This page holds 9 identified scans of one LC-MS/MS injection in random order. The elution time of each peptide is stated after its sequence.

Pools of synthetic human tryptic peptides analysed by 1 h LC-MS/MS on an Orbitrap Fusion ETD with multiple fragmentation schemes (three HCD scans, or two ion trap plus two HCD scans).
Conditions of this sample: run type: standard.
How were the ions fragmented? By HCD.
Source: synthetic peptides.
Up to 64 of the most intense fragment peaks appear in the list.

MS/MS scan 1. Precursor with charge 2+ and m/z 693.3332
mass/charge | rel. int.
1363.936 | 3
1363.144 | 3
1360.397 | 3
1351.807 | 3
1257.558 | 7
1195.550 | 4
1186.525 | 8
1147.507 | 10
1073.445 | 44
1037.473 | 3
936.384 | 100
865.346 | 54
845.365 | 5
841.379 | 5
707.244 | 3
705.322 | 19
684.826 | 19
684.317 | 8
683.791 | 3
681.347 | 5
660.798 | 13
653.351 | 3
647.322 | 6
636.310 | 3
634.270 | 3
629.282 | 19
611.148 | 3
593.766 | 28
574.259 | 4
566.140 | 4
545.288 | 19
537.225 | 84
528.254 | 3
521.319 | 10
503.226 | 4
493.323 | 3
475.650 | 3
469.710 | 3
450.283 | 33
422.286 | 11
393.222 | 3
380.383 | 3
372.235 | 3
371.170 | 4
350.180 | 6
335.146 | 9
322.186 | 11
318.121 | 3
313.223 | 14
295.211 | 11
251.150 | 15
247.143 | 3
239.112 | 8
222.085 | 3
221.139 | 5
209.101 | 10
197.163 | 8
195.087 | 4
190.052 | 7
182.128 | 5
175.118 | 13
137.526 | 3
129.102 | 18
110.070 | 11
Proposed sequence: KALHAC[Carbamidomethyl]C[Carbamidomethyl]PIC[Carbamidomethyl]R
Estimated confidence: 99%
What each peak is: 175.118 y1+ | 335.146 y2+ | 545.288 y4+ | 705.322 y5+ | 865.346 y6+ | 936.384 y7+ | 1073.445 y8+ | 537.225 y8++ | 1186.525 y9+ | 593.766 y9++ | 1257.558 y10+ | 629.282 y10++ | 313.223 b3+ | 450.283 b4+ | 521.319 b5+ | 681.347 b6+ | 841.379 b7+ | 318.121 y2-NH3+ | 528.254 y4-NH3+ | 182.128 b2-H2O+ | 295.211 b3-H2O+ | 422.286 a4+ | 493.323 a5+ | 653.351 a6+ | 684.826 precursor-NH3++ | 209.101 internal HA | 251.150 internal LH | 322.186 internal ALH | 393.222 internal ALHA | 110.070 H immonium
tR = 15.6 min

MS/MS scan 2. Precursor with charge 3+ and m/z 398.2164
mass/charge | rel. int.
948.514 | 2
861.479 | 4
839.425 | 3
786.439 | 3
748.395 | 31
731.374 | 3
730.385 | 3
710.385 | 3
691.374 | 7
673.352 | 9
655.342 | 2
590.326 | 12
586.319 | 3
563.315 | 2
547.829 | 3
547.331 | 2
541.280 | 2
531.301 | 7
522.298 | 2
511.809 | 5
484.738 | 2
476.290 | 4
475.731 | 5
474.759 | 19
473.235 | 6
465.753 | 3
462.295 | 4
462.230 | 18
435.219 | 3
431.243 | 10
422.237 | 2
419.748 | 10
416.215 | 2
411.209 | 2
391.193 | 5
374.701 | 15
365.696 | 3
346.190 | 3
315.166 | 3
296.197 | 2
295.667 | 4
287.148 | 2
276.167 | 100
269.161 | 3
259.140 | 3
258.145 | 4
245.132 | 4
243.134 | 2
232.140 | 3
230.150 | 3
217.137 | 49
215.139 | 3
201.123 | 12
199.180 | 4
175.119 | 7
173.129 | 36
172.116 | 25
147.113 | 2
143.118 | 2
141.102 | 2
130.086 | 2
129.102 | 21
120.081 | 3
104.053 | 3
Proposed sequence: MLSLGTKADTR
Estimated confidence: 99%
What each peak is: 175.119 y1+ | 276.167 y2+ | 391.193 y3+ | 462.230 y4+ | 590.326 y5+ | 295.667 y5++ | 691.374 y6+ | 346.190 y6++ | 748.395 y7+ | 374.701 y7++ | 861.479 y8+ | 431.243 y8++ | 948.514 y9+ | 474.759 y9++ | 531.301 y10++ | 245.132 b2+ | 259.140 y2-NH3+ | 730.385 y7-H2O+ | 731.374 y7-NH3+ | 365.696 y7-H2O++ | 422.237 y8-H2O++ | 465.753 y9-H2O++ | 522.298 y10-H2O++ | 217.137 a2+ | 173.129 internal LS-CO | 201.123 internal LS | 230.150 internal TK | 258.145 internal SLG | 315.166 internal KAD | 416.215 internal TKAD | 104.053 M immonium
tR = 25.1 min

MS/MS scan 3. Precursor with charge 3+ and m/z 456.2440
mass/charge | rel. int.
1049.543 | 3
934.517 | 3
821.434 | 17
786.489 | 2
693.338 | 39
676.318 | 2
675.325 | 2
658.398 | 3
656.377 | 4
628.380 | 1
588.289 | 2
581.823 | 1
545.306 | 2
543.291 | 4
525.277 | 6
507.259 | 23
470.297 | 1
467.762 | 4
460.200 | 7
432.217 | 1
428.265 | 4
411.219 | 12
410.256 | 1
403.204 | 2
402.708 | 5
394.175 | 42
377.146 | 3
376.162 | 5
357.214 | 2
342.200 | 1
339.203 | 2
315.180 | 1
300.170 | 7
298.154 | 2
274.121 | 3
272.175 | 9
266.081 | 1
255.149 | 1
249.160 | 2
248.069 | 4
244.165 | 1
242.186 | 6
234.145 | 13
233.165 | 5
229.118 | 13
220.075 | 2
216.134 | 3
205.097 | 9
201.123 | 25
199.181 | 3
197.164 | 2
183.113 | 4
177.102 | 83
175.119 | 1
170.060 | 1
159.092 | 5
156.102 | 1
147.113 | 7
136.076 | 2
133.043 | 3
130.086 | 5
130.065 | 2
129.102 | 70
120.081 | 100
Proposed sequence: GFIDIKWIC[Carbamidomethyl]SK
Estimated confidence: 99%
What each peak is: 147.113 y1+ | 234.145 y2+ | 394.175 y3+ | 507.259 y4+ | 693.338 y5+ | 821.434 y6+ | 411.219 y6++ | 934.517 y7+ | 467.762 y7++ | 1049.543 y8+ | 525.277 y8++ | 581.823 y9++ | 205.097 b2+ | 129.102 y1-H2O+ | 130.086 y1-NH3+ | 216.134 y2-H2O+ | 376.162 y3-H2O+ | 377.146 y3-NH3+ | 675.325 y5-H2O+ | 676.318 y5-NH3+ | 402.708 y6-NH3++ | 300.170 b3-H2O+ | 656.377 b6-H2O+ | 177.102 a2+ | 201.123 internal ID-CO | 220.075 internal C[Carbamidomethyl]S-CO | 229.118 internal ID | 242.186 internal IK | 248.069 internal C[Carbamidomethyl]S | 274.121 internal IC[Carbamidomethyl] | 315.180 internal KW | 342.200 internal IDI | 357.214 internal DIK | 428.265 internal IKW | 460.200 internal WIC[Carbamidomethyl] | 470.297 internal IDIK | 543.291 internal DIKW | 120.081 F immonium | 133.043 C(cam) immonium | 159.092 W immonium
tR = 45.7 min

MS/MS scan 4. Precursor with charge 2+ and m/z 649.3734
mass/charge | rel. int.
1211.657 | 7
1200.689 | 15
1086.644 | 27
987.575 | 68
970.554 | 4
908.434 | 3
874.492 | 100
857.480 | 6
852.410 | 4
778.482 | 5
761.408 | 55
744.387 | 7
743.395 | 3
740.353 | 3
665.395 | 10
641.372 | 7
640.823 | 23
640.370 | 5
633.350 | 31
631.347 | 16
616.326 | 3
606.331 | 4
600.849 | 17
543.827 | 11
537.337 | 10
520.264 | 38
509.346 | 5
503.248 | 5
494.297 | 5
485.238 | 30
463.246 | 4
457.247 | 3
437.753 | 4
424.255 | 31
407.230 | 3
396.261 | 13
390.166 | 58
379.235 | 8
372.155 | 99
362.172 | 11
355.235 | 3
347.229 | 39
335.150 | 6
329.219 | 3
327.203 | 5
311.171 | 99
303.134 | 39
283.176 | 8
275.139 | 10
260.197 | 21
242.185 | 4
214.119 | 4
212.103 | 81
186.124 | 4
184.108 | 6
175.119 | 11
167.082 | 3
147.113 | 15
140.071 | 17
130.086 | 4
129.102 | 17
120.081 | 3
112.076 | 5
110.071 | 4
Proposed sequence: PNVILQIGKC[Carbamidomethyl]R
Estimated confidence: 99%
What each peak is: 175.119 y1+ | 335.150 y2+ | 463.246 y3+ | 520.264 y4+ | 633.350 y5+ | 761.408 y6+ | 874.492 y7+ | 437.753 y7++ | 987.575 y8+ | 494.297 y8++ | 1086.644 y9+ | 543.827 y9++ | 1200.689 y10+ | 600.849 y10++ | 212.103 b2+ | 311.171 b3+ | 424.255 b4+ | 537.337 b5+ | 665.395 b6+ | 778.482 b7+ | 616.326 y5-NH3+ | 744.387 y6-NH3+ | 970.554 y8-NH3+ | 407.230 b4-NH3+ | 184.108 a2+ | 283.176 a3+ | 396.261 a4+ | 509.346 a5+ | 640.370 precursor-H2O++ | 186.124 internal GK | 214.119 internal NV | 327.203 internal NVI | 355.235 internal ILQ
tR = 32.7 min

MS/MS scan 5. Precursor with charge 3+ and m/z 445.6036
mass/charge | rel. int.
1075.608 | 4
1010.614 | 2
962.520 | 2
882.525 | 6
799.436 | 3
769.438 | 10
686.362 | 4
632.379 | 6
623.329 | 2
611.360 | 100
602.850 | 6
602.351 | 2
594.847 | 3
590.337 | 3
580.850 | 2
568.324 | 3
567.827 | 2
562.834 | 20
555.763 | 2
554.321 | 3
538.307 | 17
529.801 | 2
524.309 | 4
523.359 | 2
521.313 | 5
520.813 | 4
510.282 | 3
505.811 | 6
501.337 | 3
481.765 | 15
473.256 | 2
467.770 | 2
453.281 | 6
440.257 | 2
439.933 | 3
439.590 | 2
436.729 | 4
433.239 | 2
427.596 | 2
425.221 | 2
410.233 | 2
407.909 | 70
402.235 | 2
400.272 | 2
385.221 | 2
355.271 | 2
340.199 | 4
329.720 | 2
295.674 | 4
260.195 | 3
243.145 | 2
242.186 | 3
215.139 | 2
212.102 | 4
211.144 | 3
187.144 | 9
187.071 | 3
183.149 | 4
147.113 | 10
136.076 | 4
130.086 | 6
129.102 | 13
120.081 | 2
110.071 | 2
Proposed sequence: LPNKIHMQLIK
Estimated confidence: 99%
What each peak is: 147.113 y1+ | 260.195 y2+ | 187.144 y3++ | 501.337 y4+ | 632.379 y5+ | 769.438 y6+ | 385.221 y6++ | 882.525 y7+ | 1010.614 y8+ | 505.811 y8++ | 562.834 y9++ | 611.360 y10++ | 407.909 y10+++ | 211.144 b2+ | 453.281 b4+ | 962.520 b8+ | 481.765 b8++ | 1075.608 b9+ | 538.307 b9++ | 594.847 b10++ | 129.102 y1-H2O+ | 130.086 y1-NH3+ | 242.186 y2-H2O+ | 355.271 y3-H2O+ | 554.321 y9-NH3++ | 602.850 y10-NH3++ | 473.256 b8-NH3++ | 183.149 a2+ | 439.933 precursor-NH3+++ | 212.102 internal PN | 243.145 internal NK | 340.199 internal PNK | 510.282 internal KIHM | 590.337 internal PNKIH | 110.071 H immonium
tR = 30.1 min

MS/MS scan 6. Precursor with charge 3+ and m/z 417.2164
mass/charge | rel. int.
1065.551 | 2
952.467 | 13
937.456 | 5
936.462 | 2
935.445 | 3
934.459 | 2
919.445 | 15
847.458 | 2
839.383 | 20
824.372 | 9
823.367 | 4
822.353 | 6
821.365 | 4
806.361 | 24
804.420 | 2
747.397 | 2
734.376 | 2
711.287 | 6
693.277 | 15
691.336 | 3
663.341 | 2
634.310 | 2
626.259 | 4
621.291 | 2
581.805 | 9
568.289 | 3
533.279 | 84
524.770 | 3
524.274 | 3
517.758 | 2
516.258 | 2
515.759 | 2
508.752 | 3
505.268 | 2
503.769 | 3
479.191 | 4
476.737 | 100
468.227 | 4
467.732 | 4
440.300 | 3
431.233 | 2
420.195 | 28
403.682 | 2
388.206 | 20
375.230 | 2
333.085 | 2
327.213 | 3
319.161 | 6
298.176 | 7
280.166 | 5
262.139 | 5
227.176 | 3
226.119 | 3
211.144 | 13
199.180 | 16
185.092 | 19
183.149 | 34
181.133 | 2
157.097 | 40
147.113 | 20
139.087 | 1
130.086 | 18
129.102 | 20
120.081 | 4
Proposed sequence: SPLLGRFC[Carbamidomethyl]GDK
Estimated confidence: 99%
What each peak is: 147.113 y1+ | 262.139 y2+ | 319.161 y3+ | 479.191 y4+ | 626.259 y5+ | 839.383 y7+ | 420.195 y7++ | 952.467 y8+ | 476.737 y8++ | 1065.551 y9+ | 533.279 y9++ | 581.805 y10++ | 388.206 y10+++ | 185.092 b2+ | 298.176 b3+ | 129.102 y1-H2O+ | 130.086 y1-NH3+ | 821.365 y7-H2O+ | 822.353 y7-NH3+ | 934.459 y8-H2O+ | 935.445 y8-NH3+ | 467.732 y8-H2O++ | 468.227 y8-NH3++ | 524.274 y9-H2O++ | 524.770 y9-NH3++ | 280.166 b3-H2O+ | 157.097 a2+ | 183.149 internal PL-CO | 199.180 internal LL-CO | 211.144 internal PL | 227.176 internal LL | 327.213 internal LGR | 333.085 internal C[Carbamidomethyl]GD | 440.300 internal LLGR | 120.081 F immonium
tR = 30.2 min

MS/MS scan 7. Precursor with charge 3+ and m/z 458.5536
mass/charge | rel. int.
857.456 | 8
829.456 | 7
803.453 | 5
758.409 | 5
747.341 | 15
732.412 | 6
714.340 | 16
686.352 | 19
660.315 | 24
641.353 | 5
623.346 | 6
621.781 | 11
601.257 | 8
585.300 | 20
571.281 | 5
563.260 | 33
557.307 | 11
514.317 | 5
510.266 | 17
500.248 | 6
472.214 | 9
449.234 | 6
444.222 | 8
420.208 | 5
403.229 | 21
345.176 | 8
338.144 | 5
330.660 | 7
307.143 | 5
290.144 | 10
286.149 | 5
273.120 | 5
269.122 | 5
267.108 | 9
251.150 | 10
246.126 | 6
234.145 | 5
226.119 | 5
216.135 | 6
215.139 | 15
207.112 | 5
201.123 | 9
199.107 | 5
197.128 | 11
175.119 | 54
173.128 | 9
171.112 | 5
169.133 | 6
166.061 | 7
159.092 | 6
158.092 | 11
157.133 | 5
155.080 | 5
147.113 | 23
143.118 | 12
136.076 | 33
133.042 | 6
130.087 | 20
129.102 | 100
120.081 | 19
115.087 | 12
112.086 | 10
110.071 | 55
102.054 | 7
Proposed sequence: IERGEEPC[Carbamidomethyl]LDR
Estimated confidence: 99%
What each peak is: 175.119 y1+ | 290.144 y2+ | 403.229 y3+ | 563.260 y4+ | 660.315 y5+ | 330.660 y5++ | 585.300 b5+ | 714.340 b6+ | 158.092 y1-NH3+ | 273.120 y2-NH3+ | 621.781 y10-H2O++ | 215.139 a2+ | 557.307 a5+ | 472.214 internal ERGE | 102.054 E immonium | 112.086 R-NH3 immonium | 133.042 C(cam) immonium
tR = 20.2 min

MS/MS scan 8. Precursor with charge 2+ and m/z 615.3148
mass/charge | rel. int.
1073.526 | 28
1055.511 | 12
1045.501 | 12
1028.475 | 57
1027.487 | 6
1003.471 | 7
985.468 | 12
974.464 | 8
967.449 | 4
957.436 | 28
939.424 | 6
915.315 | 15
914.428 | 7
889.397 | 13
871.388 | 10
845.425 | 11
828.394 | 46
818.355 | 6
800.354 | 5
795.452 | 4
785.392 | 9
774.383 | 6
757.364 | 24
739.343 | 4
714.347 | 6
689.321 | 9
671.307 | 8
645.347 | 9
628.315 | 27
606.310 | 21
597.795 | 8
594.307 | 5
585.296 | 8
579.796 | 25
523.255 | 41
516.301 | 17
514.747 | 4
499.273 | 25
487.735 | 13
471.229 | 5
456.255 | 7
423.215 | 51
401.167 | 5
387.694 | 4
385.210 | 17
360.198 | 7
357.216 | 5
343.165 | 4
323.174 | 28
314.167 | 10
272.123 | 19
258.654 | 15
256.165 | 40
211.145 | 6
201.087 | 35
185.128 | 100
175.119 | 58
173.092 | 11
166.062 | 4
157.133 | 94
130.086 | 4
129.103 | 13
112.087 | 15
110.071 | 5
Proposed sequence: ALAEAEEGQRR
Estimated confidence: 99%
What each peak is: 175.119 y1+ | 516.301 y4+ | 645.347 y5+ | 323.174 y5++ | 774.383 y6+ | 387.694 y6++ | 845.425 y7+ | 423.215 y7++ | 974.464 y8+ | 487.735 y8++ | 1045.501 y9+ | 523.255 y9++ | 579.796 y10++ | 185.128 b2+ | 256.165 b3+ | 385.210 b4+ | 1055.511 b10+ | 499.273 y4-NH3+ | 628.315 y5-NH3+ | 314.167 y5-H2O++ | 757.364 y6-NH3+ | 828.394 y7-NH3+ | 957.436 y8-NH3+ | 1027.487 y9-H2O+ | 1028.475 y9-NH3+ | 157.133 a2+ | 606.310 precursor-H2O++ | 173.092 internal AE-CO | 201.087 internal AE | 272.123 internal AEA | 401.167 internal AEAE | 471.229 internal EGQR | 112.087 R-NH3 immonium
tR = 13.7 min

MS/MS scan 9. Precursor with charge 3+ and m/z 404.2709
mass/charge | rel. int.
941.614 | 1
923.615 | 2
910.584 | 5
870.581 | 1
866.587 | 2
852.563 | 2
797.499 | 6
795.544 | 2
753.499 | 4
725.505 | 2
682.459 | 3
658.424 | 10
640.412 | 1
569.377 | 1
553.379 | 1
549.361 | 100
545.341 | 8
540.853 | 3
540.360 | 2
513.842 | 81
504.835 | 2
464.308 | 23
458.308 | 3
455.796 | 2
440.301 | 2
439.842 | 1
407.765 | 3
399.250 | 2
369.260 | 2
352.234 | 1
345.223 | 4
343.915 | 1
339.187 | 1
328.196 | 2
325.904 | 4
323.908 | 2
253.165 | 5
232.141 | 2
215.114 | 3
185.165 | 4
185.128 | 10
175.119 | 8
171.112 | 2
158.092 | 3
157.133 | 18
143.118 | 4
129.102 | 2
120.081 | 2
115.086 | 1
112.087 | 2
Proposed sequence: LAVLRISLLGR
Estimated confidence: 99%
What each peak is: 175.119 y1+ | 232.141 y2+ | 345.223 y3+ | 458.308 y4+ | 545.341 y5+ | 658.424 y6+ | 407.765 y7++ | 464.308 y8++ | 513.842 y9++ | 549.361 y10++ | 185.128 b2+ | 553.379 b5+ | 753.499 b7+ | 866.587 b8+ | 158.092 y1-NH3+ | 215.114 y2-NH3+ | 328.196 y3-NH3+ | 440.301 y4-H2O+ | 640.412 y6-H2O+ | 797.499 y7-NH3+ | 399.250 y7-NH3++ | 910.584 y8-NH3+ | 455.796 y8-NH3++ | 504.835 y9-H2O++ | 540.360 y10-H2O++ | 540.853 y10-NH3++ | 157.133 a2+ | 725.505 a7+ | 143.118 internal AV-CO | 171.112 internal AV | 369.260 internal VLR | 112.087 R-NH3 immonium
tR = 46.7 min